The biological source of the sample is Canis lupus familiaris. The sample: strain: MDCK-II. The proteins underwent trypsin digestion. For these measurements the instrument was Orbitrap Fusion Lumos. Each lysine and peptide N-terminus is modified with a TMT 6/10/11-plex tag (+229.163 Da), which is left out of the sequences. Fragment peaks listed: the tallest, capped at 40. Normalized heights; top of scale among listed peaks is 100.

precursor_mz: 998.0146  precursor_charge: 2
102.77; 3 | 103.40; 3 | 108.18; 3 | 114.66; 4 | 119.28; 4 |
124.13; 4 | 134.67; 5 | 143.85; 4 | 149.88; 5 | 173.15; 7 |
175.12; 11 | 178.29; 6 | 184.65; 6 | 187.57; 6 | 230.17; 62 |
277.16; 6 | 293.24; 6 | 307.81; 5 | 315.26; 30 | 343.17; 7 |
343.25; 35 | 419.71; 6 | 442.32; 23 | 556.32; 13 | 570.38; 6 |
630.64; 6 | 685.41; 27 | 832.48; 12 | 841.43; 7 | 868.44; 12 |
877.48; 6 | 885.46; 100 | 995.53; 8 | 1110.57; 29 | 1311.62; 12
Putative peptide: IVQDFYDPMTPVNAR
How sure: secure
Modified residues: only the fixed ones | Molecular formula: C87[13C]4H140N21[15N]O26S | Mass error: +0.6 ppm | Intensity explained: 77% | Bond coverage: 9 of 14 | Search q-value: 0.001
Fragment ions:
102.77; 3 ? | 103.40; 3 ? | 108.18; 3 ? | 114.66; 4 ? | 119.28; 4 ? |
124.13; 4 ? | 134.67; 5 ? | 143.85; 4 ? | 149.88; 5 ? | 173.15; 7 ? |
175.12; 11 y1 | 178.29; 6 ? | 184.65; 6 ? | 187.57; 6 ? | 230.17; 62 intact tag |
277.16; 6 ? | 293.24; 6 ? | 307.81; 5 ? | 315.26; 30 a1 | 343.17; 7 y3-NH3 |
343.25; 35 b1 | 419.71; 6 ? | 442.32; 23 b2 | 556.32; 13 y5 | 570.38; 6 b3 |
630.64; 6 ? | 685.41; 27 b4 | 832.48; 12 b5 | 841.43; 7 ? | 868.44; 12 y8-NH3 |
877.48; 6 ? | 885.46; 100 y8 | 995.53; 8 b6 | 1110.57; 29 b7 | 1311.62; 12 ?